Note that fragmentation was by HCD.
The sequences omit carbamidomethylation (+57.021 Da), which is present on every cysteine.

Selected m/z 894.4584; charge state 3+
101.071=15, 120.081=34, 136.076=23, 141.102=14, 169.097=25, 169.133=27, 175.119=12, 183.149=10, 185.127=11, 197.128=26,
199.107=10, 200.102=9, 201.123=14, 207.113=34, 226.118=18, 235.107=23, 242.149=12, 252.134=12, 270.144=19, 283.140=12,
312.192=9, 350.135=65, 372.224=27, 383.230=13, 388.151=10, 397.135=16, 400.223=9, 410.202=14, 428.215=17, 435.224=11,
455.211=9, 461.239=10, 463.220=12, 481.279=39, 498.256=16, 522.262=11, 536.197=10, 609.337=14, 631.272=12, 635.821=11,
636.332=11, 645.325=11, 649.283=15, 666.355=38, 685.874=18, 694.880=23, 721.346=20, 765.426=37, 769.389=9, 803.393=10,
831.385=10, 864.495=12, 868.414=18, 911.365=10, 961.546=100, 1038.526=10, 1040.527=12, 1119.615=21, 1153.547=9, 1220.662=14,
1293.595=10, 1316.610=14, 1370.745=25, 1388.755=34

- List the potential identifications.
    SFDIDAFDPTLAPATGTPVVGGLTYR: 0.99

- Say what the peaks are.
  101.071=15 [n/a], 120.081=34 [immonium F], 136.076=23 [immonium Y], 141.102=14 [int AP-CO], 169.097=25 [int AP], 169.133=27 [int PV-CO], 175.119=12 [y(1)], 183.149=10 [n/a], 185.127=11 [int LA], 197.128=26 [int PV],
199.107=10 [int PT], 200.102=9 [n/a], 201.123=14 [n/a], 207.113=34 [a(2)], 226.118=18 [n/a], 235.107=23 [b(2)], 242.149=12 [n/a], 252.134=12 [int PAT-H2O], 270.144=19 [int PAT], 283.140=12 [n/a],
312.192=9 [int PTL], 350.135=65 [b(3)], 372.224=27 [n/a], 383.230=13 [int PTLA], 388.151=10 [n/a], 397.135=16 [n/a], 400.223=9 [n/a], 410.202=14 [n/a], 428.215=17 [int PATGT], 435.224=11 [a(4)],
455.211=9 [n/a], 461.239=10 [n/a], 463.220=12 [b(4)], 481.279=39 [y(9)²⁺], 498.256=16 [n/a], 522.262=11 [n/a], 536.197=10 [n/a], 609.337=14 [y(5)], 631.272=12 [b(6)-H2O], 635.821=11 [n/a],
636.332=11 [n/a], 645.325=11 [n/a], 649.283=15 [b(6)], 666.355=38 [y(6)], 685.874=18 [y(14)-H2O²⁺], 694.880=23 [y(14)²⁺], 721.346=20 [n/a], 765.426=37 [y(7)], 769.389=9 [n/a], 803.393=10 [n/a],
831.385=10 [n/a], 864.495=12 [y(8)], 868.414=18 [n/a], 911.365=10 [n/a], 961.546=100 [y(9)], 1038.526=10 [n/a], 1040.527=12 [n/a], 1119.615=21 [y(11)], 1153.547=9 [n/a], 1220.662=14 [y(12)],
1293.595=10 [b(12)], 1316.610=14 [n/a], 1370.745=25 [y(14)-H2O], 1388.755=34 [y(14)]

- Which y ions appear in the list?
  y1, y5, y6, y7, y8, y9, y11, y12 and y14.